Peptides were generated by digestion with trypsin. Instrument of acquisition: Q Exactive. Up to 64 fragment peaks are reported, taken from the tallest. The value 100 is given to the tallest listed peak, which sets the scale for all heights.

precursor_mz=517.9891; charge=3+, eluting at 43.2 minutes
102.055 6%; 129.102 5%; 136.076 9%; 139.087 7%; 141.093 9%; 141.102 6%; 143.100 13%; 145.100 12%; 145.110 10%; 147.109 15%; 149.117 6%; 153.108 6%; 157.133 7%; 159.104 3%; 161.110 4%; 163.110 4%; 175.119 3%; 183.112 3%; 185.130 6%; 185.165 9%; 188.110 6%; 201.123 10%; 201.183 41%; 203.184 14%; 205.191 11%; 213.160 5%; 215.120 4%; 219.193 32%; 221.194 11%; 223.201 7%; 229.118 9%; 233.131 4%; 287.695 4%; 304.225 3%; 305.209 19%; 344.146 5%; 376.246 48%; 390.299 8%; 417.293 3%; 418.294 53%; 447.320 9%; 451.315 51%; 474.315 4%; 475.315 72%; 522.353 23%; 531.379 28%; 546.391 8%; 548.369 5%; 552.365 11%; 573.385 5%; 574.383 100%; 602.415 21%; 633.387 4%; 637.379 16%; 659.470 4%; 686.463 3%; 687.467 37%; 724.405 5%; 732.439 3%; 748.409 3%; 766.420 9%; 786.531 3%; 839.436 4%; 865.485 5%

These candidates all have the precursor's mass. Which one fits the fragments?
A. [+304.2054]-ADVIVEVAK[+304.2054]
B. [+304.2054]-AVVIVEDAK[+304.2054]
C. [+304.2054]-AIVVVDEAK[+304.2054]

B ([+304.2054]-AVVIVEDAK[+304.2054]).

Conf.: 0.99
Ions assigned: 102.06 immonium E | 185.17 internal-VI-CO | 201.12 internal-VE-CO | 213.16 internal-VI | 229.12 internal-VE | 305.21 intact tag | 376.25 b1 | 447.32 a2 | 451.32 y1 | 475.32 b2 | 522.35 y2 | 546.39 a3 | 574.38 b3 | 637.38 y3 | 659.47 a4 | 687.47 b4 | 748.41 y4-H2O | 766.42 y4 | 786.53 b5 | 865.49 y5